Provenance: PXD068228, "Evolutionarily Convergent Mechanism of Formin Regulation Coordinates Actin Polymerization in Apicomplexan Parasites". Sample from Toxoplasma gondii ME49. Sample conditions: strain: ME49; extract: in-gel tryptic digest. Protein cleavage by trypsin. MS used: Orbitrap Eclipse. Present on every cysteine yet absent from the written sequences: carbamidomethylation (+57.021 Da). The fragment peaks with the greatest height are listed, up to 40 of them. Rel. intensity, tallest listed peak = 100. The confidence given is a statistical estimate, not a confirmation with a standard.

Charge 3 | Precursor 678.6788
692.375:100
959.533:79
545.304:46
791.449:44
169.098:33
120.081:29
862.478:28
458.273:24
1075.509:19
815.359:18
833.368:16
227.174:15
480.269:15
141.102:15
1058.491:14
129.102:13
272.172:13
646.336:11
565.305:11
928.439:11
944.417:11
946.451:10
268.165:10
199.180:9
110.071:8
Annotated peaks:
- 272.172: y2
- 458.273: y4
- 545.304: y5
- 692.375: y6
- 791.449: y7
- 862.478: y8
- 959.533: y9
- 480.269: y9(2+)
- 227.174: b2
- 833.368: b7
- 946.451: b8
- 1075.509: b9
- 815.359: b7-H2O
- 928.439: b8-H2O
- 199.180: a2
- 141.102: internal-PA-CO
- 169.098: internal-PA
- 268.165: internal-PAV
- 120.081: imm F
Proposed sequence: LLDDM(+15.99)QTLEPAVFSSVPR (0.99)
Mods: oxidation on M5
Molecular formula: C89H144N22O30S
Theoretical neutral mass: 2033.0139 Da
Error: +0.3 ppm
Explained intensity: 89%
Backbone bonds with an ion: 10 of 17
Protein: Long-chain fatty acid CoA ligase, putative (TGME49_243800, S8FA45)
Protein positions: 396-413
Species: Toxoplasma gondii
Stretches of unproven order: D3-T7, S15-V16, P17-R18